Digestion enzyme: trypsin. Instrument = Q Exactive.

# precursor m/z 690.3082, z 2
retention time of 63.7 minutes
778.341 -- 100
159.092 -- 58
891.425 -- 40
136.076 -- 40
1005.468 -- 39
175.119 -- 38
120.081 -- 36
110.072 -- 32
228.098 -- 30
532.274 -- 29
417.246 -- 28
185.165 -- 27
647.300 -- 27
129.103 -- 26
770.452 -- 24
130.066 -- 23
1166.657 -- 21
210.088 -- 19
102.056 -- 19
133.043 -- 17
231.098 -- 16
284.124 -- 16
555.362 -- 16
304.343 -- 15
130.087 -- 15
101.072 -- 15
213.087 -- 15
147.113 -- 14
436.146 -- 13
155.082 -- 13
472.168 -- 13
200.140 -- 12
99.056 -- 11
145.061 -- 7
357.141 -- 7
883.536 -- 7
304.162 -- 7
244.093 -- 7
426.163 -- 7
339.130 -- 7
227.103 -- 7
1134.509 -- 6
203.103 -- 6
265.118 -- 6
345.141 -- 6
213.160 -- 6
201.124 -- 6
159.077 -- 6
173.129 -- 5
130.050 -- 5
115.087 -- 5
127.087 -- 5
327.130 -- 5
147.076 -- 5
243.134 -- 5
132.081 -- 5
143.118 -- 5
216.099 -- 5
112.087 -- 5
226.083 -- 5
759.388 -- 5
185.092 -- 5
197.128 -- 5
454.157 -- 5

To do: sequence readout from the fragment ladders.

The precursor m/z of 690.3082 at charge 2+ translates to a neutral mass of 1378.602 Da.

Start at 19.018 (water plus a proton) and follow the y series from the C-terminus:
y1 175.119: +156.101 = R
y2 304.162: +129.043 = E
y3 417.246: +113.084 = L/I
y4 532.274: +115.028 = D
y5 647.300: +115.026 = D
y6 778.341: +131.041 = M
y7 891.425: +113.084 = L/I
y8 1005.468: +114.043 = N
y9 1134.509: +129.041 = E
Mass difference, last y ion to MH+: 245.10 = maybe M + N; order not shown

That gives <245.10>ENLMDDLER; these steps do not settle the rest. L = Leu or Ile.

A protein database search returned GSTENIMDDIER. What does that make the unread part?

Gap 245.10 -> GST (245.101)
The whole peptide comes to 1378.603 Da, against 1378.602 measured.

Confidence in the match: confident, 99%
Fragment ions: 102.056 (Imm-E) | 112.087 (Imm-R-NH3) | 145.061 (b2+) | 175.119 (y1+) | 228.098 (b3-H2O+) | 304.162 (y2+) | 327.130 (internal TEN-H2O) | 345.141 (internal TEN) | 357.141 (b4-H2O+) | 417.246 (y3+) | 472.168 (b5-NH3+) | 532.274 (y4+) | 647.300 (y5+) | 778.341 (y6+) | 891.425 (y7+) | 1005.468 (y8+) | 1134.509 (y9+)